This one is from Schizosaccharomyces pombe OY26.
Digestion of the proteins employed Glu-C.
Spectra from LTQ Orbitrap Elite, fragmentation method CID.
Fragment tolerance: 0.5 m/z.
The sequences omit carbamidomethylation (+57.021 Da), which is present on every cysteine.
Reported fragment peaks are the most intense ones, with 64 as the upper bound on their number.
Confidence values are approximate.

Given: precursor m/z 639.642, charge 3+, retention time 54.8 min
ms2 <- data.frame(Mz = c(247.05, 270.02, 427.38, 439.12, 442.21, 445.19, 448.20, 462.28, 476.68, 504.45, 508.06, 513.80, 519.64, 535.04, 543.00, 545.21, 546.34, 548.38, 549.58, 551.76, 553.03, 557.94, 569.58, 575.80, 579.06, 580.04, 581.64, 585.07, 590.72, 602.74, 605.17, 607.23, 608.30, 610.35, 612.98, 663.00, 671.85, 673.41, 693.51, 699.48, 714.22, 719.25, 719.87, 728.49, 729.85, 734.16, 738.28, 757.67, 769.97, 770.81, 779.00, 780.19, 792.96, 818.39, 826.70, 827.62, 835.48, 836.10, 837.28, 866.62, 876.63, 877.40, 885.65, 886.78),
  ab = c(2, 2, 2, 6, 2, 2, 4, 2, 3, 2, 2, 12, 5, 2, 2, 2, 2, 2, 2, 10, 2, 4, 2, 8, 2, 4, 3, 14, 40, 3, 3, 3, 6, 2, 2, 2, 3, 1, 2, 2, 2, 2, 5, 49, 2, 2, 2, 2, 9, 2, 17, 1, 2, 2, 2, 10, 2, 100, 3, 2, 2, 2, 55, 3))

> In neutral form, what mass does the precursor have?
Taking the proton mass 1.00728 off the m/z and then multiplying by 3 gives 1915.904 Da.

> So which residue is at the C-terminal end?
It is glutamate (E).

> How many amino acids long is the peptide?
The peptide is 18 residues long.

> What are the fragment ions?
y2+ +VE = 247.05 | y16++ = 866.62 | b11++ = 580.04 | b13++ +SP = 671.85 | b14++ +I = 728.49 | b15++ +T = 779.00 | b16++ +N = 836.10 | b17++ +V = 885.65 | b17+++ = 590.72 | b15-H2O++ = 769.97 | b15-H2O+++ = 513.80 | b16-H2O+++ = 551.76

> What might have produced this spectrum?
ANAADCKARAESPITNVE
P(correct): 0.99

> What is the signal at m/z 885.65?
Ion: b17++. m/z: 885.65. Corresponds to the first 17 residues (ANAADCKARAESPITNV), charge 2+.

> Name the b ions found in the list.
b11, b13, b14, b15, b16 and b17.

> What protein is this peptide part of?
Probable 5-methyltetrahydropteroyltriglutamate--homocysteine methyltransferase (met26, Q9UT19), residues 384 to 401.